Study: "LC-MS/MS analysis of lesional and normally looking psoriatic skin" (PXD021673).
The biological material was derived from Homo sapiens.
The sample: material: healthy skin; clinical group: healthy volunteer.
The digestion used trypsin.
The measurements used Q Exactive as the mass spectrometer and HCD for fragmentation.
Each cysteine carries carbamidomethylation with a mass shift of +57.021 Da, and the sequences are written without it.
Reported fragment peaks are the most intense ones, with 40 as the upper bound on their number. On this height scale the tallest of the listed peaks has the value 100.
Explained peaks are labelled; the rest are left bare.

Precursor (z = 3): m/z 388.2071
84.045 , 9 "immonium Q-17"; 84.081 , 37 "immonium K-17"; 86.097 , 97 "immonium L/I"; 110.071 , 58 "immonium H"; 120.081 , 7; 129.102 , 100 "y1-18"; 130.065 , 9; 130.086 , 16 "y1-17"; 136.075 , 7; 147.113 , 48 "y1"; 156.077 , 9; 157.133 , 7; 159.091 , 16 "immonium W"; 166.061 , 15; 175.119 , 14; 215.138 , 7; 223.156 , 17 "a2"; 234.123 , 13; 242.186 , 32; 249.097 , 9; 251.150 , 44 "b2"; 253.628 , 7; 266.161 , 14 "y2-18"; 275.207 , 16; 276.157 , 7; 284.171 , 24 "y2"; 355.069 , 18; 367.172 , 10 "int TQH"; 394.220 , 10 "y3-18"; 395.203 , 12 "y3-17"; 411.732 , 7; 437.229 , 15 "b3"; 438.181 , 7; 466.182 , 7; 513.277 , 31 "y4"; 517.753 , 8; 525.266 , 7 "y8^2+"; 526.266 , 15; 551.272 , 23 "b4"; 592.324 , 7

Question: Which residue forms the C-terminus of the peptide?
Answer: K, that is, lysine.

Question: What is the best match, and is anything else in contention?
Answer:
1. LHWNVTQHK: confident

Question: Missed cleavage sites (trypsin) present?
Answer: The peptide contains none.

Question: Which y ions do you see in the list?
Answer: y1, y2, y4 and y8.